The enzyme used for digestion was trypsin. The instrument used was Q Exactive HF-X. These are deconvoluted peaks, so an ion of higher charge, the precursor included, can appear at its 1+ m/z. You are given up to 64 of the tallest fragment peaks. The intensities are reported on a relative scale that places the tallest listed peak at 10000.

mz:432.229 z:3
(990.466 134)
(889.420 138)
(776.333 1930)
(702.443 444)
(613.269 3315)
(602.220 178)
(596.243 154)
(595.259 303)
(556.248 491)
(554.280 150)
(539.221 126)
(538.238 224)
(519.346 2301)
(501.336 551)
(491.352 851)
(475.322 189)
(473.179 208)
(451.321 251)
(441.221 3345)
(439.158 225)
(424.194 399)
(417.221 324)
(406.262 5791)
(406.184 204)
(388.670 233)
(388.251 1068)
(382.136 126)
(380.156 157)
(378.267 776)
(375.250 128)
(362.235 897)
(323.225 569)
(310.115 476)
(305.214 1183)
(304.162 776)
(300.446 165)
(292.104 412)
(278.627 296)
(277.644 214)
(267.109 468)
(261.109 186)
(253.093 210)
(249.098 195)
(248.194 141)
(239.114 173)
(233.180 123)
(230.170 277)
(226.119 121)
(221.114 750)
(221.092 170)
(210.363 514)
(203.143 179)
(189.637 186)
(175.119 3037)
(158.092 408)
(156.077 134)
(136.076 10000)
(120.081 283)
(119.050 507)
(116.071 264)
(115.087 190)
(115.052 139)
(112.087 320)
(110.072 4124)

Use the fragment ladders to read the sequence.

A precursor at m/z 432.229 with charge 3+ means a neutral mass of 1293.665 Da.

From a start of water plus a proton (19.018), the y ions read from the C-terminal end:
y1 175.119: +156.101 = R
y2 304.162: +129.043 = possibly E
y3 441.221: +137.059 = H
y4 556.248: +115.027 = D
y5 613.269: +57.021 = G
y6 776.333: +163.064 = Y
y7 889.420: +113.087 = L/I
Interval from the last y ion to the full peptide (MH+): 405.25 = T with the terminal +304.21

We read the b series from the N-terminus, starting from a proton (1.007):
b1 406.262: +405.255 = T with the terminal +304.21
b2 519.346: +113.084 = L/I

Together the steps give [+304.2071]-TLYGDH<gap 129.043>R, with each open stretch written as its mass. L = Leu or Ile.

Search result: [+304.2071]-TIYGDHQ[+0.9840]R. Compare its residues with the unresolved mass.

129.043 Da is Q[+0.9840], whose residues add up to 129.043.
Calculated mass 1293.664 Da; observed 1293.665 Da.

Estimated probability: 0.99
Assignments:
175.119 y1
304.162 y2
441.221 y3
221.114 y3++
556.248 y4
278.627 y4++
613.269 y5
776.333 y6
388.670 y6++
889.420 y7
406.262 b1
519.346 b2
158.092 y1-NH3
424.194 y3-NH3
538.238 y4-H2O
539.221 y4-NH3
595.259 y5-H2O
596.243 y5-NH3
380.156 y6-NH3++
501.336 b2-H2O
378.267 a1
491.352 a2
221.092 int. YG
239.114 int. HQ[+0.9840]-CO
253.093 int. DH
267.109 int. HQ[+0.9840]
310.115 int. GDH
382.136 int. DHQ[+0.9840]
439.158 int. GDHQ[+0.9840]
473.179 int. YGDH
110.072 imm. H
112.087 imm. R-NH3
136.076 imm. Y
305.214 intact tag